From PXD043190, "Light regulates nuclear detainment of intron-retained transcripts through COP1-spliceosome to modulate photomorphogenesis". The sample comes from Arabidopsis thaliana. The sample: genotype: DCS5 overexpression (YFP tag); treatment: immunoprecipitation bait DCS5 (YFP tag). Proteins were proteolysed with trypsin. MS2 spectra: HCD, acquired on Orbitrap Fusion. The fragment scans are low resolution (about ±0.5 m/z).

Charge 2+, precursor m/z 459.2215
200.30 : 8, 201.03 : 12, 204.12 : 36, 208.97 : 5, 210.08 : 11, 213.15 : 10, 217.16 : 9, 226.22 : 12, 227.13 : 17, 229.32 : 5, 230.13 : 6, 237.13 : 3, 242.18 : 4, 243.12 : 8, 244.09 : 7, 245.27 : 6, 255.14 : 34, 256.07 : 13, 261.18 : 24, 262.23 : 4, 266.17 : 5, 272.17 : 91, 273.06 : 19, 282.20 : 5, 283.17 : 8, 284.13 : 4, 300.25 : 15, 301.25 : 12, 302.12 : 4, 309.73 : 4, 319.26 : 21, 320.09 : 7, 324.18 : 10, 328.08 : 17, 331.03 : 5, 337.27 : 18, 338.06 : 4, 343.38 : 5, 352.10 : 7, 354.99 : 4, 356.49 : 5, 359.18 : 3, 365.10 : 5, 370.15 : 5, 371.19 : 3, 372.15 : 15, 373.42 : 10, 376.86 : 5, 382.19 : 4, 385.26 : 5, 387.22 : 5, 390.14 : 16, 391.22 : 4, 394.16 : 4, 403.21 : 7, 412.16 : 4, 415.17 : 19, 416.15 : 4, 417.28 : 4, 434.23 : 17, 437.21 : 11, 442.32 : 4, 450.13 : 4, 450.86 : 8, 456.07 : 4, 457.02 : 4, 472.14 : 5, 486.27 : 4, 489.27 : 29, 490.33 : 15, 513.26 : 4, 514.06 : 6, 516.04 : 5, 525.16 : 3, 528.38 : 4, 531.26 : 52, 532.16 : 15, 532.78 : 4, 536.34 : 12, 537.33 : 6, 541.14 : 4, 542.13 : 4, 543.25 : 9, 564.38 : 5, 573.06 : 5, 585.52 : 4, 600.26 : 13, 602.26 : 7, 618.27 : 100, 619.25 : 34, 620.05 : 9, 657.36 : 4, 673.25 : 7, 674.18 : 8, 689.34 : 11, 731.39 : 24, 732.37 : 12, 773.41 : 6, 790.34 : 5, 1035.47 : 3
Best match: WISPDDGK (prob. 98%)
Chemical formula: C41H60N10O14 | Theoretical neutral mass: 916.4290 Da | Intensity explained: 40% | Observed mass: 916.428 Da | Residues whose order the peaks leave open: G7-K8
Assignments: y2 (204.12); a2 (272.17); b2-H2O (282.20); b2 (300.25); y3 (319.26); a3 (359.18); b3 (387.22); y4 (434.23); y5-H2O (513.26); y5 (531.26); y5 iso1 (532.16); y6-H2O (600.26); y6 (618.27); y6 iso1 (619.25); y7 (731.39); y7 iso1 (732.37)